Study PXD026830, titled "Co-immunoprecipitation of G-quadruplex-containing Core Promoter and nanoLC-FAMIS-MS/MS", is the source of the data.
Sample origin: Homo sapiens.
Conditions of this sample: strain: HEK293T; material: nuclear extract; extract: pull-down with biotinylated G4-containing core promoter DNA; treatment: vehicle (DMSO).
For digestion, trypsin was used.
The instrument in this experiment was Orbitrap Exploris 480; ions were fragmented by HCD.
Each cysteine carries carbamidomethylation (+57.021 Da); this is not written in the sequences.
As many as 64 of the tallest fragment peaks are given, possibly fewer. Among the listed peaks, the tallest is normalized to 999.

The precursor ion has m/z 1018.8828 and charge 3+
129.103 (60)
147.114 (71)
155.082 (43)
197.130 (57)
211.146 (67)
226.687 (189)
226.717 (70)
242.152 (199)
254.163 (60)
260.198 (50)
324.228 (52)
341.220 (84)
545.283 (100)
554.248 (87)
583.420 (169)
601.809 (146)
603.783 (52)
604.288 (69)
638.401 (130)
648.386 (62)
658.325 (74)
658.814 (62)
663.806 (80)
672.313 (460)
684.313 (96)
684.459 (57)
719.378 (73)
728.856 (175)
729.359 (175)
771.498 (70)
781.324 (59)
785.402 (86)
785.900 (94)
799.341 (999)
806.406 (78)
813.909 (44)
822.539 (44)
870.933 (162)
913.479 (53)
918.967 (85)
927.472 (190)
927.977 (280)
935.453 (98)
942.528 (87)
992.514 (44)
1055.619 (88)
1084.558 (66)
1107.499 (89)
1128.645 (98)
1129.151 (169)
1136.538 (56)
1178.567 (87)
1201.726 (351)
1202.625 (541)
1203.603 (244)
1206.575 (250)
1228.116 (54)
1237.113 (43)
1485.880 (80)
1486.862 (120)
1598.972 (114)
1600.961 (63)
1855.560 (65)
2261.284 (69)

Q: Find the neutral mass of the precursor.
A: Mass (neutral) 3053.627 Da, computed as (m/z − 1.00728) × 3.

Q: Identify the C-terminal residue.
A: K = lysine.

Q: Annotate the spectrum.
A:
* 799.341 = b(6)
* 672.313 = b(11)^2
* 1201.726 = y(11)
* 927.977 = b(16)^2 isotope
* 927.472 = b(16)^2
* 729.359 = b(12)^2 isotope
* 728.856 = b(12)^2
* 583.420 = y(5)
* 870.933 = b(15)^2
* 1598.972 = y(15)
* 545.283 = internal PPNVH
* 684.313 = b(5)
* 785.900 = b(13)^2 isotope
* 1107.499 = b(9)
* 554.248 = b(9)^2
* 785.402 = b(13)^2
* 918.967 = b(16)-NH3^2
* 663.806 = b(11)-NH3^2
* 1485.880 = y(14)
* 147.114 = y(1)
* 771.498 = y(7)
* 604.288 = b(10)^2 isotope
* 211.146 = internal LP
* 129.103 = y(1)-H2O
* 254.163 = b(2)
* 781.324 = b(6)-H2O
* 1228.116 = b(22)-NH3^2
* 603.783 = b(10)^2
* 324.228 = internal PLI
* 260.198 = y(2)
* 813.909 = b(14)^2

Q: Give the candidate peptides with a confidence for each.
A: RPWEDDPPNVHIIGNLPFSVSTPLIIK (0.99)

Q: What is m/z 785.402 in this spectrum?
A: At m/z 785.402 the ion is b(13)^2, which denotes the first 13 residues (RPWEDDPPNVHII), charge 2+.

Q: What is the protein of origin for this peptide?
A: Dimethyladenosine transferase 1, mitochondrial (TFB1M, Q8WVM0), residues 127 to 153.